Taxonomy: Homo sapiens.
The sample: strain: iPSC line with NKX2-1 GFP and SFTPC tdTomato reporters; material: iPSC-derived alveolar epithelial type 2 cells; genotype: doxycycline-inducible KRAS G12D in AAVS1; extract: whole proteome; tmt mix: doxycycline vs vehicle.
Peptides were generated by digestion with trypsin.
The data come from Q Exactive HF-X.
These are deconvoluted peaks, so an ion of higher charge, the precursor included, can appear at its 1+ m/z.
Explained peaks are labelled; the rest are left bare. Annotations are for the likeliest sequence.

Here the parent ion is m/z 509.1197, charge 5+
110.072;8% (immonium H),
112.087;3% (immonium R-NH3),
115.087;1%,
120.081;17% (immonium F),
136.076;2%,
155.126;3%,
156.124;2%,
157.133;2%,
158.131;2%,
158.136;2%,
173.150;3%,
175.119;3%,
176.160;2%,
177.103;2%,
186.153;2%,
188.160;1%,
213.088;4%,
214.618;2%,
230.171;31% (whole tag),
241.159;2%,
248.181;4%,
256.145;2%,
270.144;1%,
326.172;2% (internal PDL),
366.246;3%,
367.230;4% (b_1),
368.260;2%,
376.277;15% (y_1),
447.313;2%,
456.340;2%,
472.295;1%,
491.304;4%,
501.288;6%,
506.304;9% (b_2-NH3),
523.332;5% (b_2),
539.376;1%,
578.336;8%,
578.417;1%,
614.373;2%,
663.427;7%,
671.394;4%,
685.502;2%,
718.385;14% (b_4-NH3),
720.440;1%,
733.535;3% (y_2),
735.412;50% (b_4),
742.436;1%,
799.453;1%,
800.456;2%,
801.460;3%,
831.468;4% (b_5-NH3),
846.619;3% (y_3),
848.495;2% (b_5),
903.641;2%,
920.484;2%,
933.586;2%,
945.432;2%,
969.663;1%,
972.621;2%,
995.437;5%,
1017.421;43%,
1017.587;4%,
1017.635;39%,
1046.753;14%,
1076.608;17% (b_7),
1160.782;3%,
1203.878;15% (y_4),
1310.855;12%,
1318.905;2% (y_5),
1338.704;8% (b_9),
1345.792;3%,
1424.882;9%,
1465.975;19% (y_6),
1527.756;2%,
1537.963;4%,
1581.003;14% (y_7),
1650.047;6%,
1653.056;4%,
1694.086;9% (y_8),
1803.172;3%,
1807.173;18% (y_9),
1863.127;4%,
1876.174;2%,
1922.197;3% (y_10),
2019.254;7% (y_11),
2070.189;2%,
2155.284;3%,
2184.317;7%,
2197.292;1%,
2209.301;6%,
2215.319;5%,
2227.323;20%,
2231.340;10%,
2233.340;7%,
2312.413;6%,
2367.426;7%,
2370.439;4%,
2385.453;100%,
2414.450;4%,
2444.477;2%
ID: (+229.16)-HRPDLIDFDK(+229.16)LK(+229.16)K(+229.16), 99%
Mods: a TMT 6/10/11-plex tag on the N-terminus, a TMT 6/10/11-plex tag on K10, a TMT 6/10/11-plex tag on K12 and a TMT 6/10/11-plex tag on K13
Chemical formula: C106[13C]16H201N25[15N]4O28
Monoisotopic mass: 2540.5614 Da
Mass error: +0.3 ppm
Explained intensity: 39%
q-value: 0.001
Species: Homo sapiens
Residues whose order the peaks leave open: none